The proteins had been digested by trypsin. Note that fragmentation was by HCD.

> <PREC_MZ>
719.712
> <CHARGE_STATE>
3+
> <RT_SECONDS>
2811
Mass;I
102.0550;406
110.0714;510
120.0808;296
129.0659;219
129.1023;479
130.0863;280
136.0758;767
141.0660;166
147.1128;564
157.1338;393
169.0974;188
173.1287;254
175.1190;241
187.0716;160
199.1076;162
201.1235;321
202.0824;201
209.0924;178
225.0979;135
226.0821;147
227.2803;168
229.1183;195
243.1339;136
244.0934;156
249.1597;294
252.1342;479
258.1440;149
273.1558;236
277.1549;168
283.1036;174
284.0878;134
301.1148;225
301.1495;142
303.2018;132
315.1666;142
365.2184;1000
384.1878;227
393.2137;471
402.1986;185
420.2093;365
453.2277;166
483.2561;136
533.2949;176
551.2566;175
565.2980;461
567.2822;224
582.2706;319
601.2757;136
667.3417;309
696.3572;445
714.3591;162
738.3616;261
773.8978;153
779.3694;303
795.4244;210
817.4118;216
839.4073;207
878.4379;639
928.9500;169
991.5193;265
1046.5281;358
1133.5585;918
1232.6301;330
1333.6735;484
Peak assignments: y1 +K 147.1128; y4 +GSE 420.2093; y5 +I 533.2949; y6 +Y 696.3572; y7 +V 795.4244; y10 +GGH 1046.5281; y11 +S 1133.5585; y11^2+ 567.2822; y12 +V 1232.6301; y13 +T 1333.6735; y13^2+ 667.3417; y16^2+ +GGV 773.8978; y17^2+ +S 817.4118; y1-H2O 129.1023; y1-NH3 130.0863; y2-H2O 258.1440; y4-H2O 402.1986; b2-H2O 209.0924; b4-H2O 393.2137; a1 102.0550; a2 199.1076; int(PA) 169.0974; int(LS-CO) 173.1287; int(LS) 201.1235; int(SGG) 202.0824; int(YI-CO) 249.1597; int(YI) 277.1549; int(SGGV) 301.1495; int(LSGG) 315.1666; immonium H 110.0714; immonium Y 136.0758
Shortlist:
1. EPALLSGGVTVSGGHVYIGSEK, 99%
Intensity explained: 54%
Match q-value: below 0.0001
Stretches of unproven order: E1-L5, G7-V9, G13-H15, G19-E21